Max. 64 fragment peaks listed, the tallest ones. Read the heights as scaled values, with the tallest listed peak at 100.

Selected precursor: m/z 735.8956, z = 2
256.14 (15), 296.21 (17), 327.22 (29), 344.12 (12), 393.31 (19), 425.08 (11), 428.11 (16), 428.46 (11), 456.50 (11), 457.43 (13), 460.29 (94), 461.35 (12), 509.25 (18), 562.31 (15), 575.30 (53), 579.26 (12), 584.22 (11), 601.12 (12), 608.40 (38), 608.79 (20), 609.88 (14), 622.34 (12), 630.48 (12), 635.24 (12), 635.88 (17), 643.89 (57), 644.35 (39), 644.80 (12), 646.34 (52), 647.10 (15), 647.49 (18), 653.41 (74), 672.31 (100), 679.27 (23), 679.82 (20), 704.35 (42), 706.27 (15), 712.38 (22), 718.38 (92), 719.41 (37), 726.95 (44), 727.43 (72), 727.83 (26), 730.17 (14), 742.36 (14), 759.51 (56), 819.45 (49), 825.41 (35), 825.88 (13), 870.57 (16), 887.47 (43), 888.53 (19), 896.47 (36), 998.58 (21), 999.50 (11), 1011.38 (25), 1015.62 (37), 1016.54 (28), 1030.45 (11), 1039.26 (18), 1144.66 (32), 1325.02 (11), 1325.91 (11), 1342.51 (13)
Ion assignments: [(460.29, "y4"), (575.30, "y5 +D"), (646.34, "y6 +A"), (759.51, "y7 +L"), (887.47, "y8 +Q"), (1015.62, "y9 +Q"), (1144.66, "y10 +E"), (608.40, "y11(2+) +A"), (643.89, "y12(2+) +A"), (679.27, "y13(2+) +A"), (256.14, "b3 +LAA"), (327.22, "b4 +A"), (584.22, "b6 +EQ"), (712.38, "b7 +Q"), (825.41, "b8 +L"), (896.47, "b9 +A"), (1011.38, "b10 +D"), (742.36, "y7-NH3"), (726.95, "precursor-H2O(2+)"), (461.35, "y4 iso1"), (888.53, "y8 iso1"), (1016.54, "y9 iso1")]
Hits:
* LAAAEQQLADANKK (99%)
PTMs: none
Molecular formula: C62H107N19O22
Calculated mass: 1469.7838 Da
Error: -4.9 ppm
Intensity explained: 44%
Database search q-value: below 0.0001
From protein: Uncharacterized protein (AB1Y20_001598, A0AB34K876)
Position in protein: 3297-3310
Organism: Prymnesium parvum
Observed mass: 1469.777 Da
Order not fixed by the main ion series: A11-K14

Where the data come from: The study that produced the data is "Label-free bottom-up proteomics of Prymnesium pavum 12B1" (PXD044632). Taxonomy: Prymnesium parvum. The sample: strain: 12B1; material: lyophilized cell pellet; extract: tryptic peptides (urea/SDS lysate). Enzyme used for proteolysis: trypsin. Mass spectrometer Orbitrap Fusion, fragmentation CID. Fragment m/z values are accurate only to about 0.5.